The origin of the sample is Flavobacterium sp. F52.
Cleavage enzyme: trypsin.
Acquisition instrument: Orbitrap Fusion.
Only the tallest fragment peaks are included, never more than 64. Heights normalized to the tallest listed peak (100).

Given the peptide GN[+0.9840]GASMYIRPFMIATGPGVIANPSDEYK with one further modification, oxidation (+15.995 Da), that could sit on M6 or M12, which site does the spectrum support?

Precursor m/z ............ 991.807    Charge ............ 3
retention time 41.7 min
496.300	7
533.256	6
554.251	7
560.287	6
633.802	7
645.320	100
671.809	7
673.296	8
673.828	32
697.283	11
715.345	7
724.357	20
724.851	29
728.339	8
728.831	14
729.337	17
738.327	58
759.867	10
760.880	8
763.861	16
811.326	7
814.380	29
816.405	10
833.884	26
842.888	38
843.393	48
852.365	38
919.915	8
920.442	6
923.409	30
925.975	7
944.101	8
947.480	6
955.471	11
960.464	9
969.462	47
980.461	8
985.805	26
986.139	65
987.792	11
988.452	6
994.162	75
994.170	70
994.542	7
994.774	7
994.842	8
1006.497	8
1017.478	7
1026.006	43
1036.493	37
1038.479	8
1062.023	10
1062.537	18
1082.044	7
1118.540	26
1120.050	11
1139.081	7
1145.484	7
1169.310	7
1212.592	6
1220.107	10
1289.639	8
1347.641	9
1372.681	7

M6 bears the modification, and the peptide is GN[+0.9840]GASM[+15.9949]YIRPFMIATGPGVIANPSDEYK. Agreement with b8 at 811.326, y18++ at 955.471 and y22++ at 1220.107 is found for M6 but not for M12.

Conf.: good
Matched peaks: 645.32 is y12++, 986.14 is precursor-NH3+++, 738.33 is y6, 843.39 is b16++ isotope, 969.46 is b19++, 1026.01 is b20++, 852.37 is y7, 842.89 is b16++, 1036.49 is y9, 673.83 is y13++, 923.41 is y8, 814.38 is b15++, 985.81 is precursor-H2O+++, 1118.54 is b22++, 833.88 is b16-H2O++, 724.36 is y14++, 763.86 is b14++, 955.47 is y18++, 816.41 is y16++, 1220.11 is y22++, 759.87 is y15++, 960.46 is b19-H2O++, 728.34 is b13++, 919.92 is b18++, 1289.64 is y12, 554.25 is y4, 715.35 is y14-H2O++, 1017.48 is b20-NH3++, 671.81 is b12++, 811.33 is b8, 1082.04 is y20++, 1372.68 is y25++, 560.29 is internal PFMIA